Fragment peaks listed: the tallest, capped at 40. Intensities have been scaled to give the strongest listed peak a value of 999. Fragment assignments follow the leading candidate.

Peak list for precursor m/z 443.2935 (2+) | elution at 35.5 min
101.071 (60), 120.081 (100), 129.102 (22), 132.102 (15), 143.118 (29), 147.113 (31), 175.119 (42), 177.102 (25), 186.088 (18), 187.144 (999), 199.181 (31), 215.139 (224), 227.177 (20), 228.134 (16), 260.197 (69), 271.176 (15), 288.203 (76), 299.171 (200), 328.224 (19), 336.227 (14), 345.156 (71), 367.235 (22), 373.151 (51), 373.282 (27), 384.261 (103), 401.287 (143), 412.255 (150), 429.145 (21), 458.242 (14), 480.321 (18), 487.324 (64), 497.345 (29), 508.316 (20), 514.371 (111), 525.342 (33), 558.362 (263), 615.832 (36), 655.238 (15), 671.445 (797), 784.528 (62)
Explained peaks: 147.11 = y1, 260.20 = y2, 373.28 = y3, 487.32 = y4, 558.36 = y5, 671.45 = y6, 336.23 = y6^2, 784.53 = y7, 215.14 = b2, 328.22 = b3, 129.10 = y1-18, 187.14 = a2, 186.09 = AN internal, 199.18 = LL-28 internal, 227.18 = LL internal, 228.13 = NI internal, 299.17 = LAN internal, 412.26 = LLAN internal
Top candidate: TLLANILK
Match confidence: confident
Other contenders: none in contention
Formula: C41H76N10O11 | Theoretical neutral mass: 884.5695 Da | Precursor mass error: +3.3 ppm | Matched intensity: 74% | Protein match: Beta-Ig-H3/fasciclin (Celly_0457, F0R9H0) | Position in protein: 574-581

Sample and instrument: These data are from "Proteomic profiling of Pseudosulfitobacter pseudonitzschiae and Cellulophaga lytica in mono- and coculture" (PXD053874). Organisms in this study: Cellulophaga lytica and Pseudosulfitobacter pseudonitzschiae. The protein sample was treated with trypsin for digestion. The instrument in this experiment was Orbitrap Exploris 480; ions were fragmented by HCD.